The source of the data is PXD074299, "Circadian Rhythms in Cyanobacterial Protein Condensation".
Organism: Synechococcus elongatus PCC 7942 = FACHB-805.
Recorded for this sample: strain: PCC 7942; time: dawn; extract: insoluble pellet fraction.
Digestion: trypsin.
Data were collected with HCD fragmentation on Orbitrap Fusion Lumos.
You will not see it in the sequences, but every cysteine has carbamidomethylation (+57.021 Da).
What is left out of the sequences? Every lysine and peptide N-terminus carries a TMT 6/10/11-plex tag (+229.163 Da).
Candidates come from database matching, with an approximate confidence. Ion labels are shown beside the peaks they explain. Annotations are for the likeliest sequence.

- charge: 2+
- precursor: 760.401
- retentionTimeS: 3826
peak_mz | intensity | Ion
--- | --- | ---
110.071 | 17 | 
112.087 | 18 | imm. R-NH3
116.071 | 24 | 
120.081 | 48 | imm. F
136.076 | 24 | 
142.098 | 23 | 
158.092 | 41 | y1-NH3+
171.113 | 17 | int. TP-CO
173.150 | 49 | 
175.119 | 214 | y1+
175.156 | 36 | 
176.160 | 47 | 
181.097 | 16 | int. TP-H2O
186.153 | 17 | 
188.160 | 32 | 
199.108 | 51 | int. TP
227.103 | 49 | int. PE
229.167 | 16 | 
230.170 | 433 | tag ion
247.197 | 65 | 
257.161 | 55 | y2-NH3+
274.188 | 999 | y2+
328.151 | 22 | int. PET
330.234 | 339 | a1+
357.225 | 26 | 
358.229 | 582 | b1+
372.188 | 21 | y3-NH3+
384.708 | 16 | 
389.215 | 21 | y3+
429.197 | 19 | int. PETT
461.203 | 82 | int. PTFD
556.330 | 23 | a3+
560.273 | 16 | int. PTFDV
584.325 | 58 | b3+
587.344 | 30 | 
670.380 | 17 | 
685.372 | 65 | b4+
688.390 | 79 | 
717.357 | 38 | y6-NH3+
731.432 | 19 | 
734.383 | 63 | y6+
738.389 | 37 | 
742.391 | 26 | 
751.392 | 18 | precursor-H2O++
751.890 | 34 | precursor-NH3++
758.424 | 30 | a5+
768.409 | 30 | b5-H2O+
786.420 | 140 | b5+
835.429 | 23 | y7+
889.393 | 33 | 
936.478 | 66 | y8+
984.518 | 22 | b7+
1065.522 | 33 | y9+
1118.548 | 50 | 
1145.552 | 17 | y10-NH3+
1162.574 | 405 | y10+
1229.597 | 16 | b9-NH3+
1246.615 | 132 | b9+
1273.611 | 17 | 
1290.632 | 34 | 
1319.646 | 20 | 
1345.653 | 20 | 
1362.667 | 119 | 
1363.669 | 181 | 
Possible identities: {"QPETTPTFDVR": "very strong"}
Formula: C64[13C]4H107N16[15N]O22
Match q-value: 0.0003
From protein: Isopentenyl-diphosphate delta-isomerase (fni, Q5N019)
Residues: 110-120
Protein's organism: Synechococcus sp.
Residues the ladder does not order: P6-T7